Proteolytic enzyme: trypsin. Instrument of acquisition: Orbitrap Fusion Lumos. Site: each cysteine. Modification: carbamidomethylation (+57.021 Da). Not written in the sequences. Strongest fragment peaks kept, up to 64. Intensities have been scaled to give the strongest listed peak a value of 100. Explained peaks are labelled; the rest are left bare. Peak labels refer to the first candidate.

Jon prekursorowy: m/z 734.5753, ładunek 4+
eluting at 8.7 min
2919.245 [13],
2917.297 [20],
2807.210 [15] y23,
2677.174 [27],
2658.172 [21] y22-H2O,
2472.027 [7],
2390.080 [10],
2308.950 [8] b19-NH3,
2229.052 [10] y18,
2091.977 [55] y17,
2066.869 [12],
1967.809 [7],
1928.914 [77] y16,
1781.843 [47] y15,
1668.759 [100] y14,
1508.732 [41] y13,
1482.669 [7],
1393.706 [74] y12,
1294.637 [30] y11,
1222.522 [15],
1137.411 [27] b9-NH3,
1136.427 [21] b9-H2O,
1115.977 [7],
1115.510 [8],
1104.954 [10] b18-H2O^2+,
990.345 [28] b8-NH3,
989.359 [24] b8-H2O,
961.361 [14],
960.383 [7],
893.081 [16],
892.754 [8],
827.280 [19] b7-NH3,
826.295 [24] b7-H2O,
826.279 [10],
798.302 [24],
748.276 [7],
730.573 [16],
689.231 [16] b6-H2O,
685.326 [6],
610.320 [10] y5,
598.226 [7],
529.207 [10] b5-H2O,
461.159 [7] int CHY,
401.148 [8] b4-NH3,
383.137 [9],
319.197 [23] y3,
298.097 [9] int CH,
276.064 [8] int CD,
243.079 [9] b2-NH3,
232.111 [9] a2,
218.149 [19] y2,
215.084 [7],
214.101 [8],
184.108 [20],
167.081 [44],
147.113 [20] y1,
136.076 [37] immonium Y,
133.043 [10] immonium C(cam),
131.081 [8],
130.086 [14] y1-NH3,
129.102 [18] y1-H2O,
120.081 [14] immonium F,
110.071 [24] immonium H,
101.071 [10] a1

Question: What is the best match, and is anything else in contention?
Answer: {"QMGTECHYFICDVGNREEVYQTAK": 0.99}

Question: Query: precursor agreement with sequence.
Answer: We calculate m/z 734.5757, so the error is -0.5 ppm.

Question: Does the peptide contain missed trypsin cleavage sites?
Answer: Missed cleavages: 1; C-terminal to R16.